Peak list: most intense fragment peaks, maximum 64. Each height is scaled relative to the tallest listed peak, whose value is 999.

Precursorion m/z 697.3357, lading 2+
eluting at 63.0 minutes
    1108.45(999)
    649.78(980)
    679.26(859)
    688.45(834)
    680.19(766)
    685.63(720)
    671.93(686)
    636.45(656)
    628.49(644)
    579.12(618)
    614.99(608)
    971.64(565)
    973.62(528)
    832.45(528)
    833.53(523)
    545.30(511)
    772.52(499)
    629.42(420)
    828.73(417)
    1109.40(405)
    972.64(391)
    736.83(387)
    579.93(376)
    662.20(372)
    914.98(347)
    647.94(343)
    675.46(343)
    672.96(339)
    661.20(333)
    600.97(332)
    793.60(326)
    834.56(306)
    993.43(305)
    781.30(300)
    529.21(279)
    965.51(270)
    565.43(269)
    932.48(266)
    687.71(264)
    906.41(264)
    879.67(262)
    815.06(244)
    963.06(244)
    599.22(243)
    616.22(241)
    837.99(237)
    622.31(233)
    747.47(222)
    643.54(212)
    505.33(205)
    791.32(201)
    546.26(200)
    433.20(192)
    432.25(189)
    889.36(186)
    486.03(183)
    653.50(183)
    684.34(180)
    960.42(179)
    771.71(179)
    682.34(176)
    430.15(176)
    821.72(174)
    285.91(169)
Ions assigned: 579.12: y5 | 791.32: y7 +VI | 906.41: y8 +D | 993.43: y9 +S | 1108.45: y10 +D | 647.94: y11(2+) +W | 285.91: b2 +VW | 889.36: y8-NH3 | 684.34: b6-H2O | 688.45: p-H2O(2+) | 1109.40: y10 iso1
Rank 1: VWDSDVITEAMK
Estimated probability: 99%
PTMs: none
Formula: C61H96N14O21S
Mass error: -1.9 ppm
Intensity explained: 19%
Cleavages seen: 6 of 11
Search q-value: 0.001
Precursor neutral mass: 1392.657 Da
Order not shown by the fragments: V6-I7, T8-K12

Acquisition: Only two runs are present: one labelled as a control and one labelled 'PDSSalt', probably a salt treatment or a different sample type. Peptides were produced with trypsin as the protease. Dissociation method: CID. Expect fragment mass errors of up to 0.5 m/z.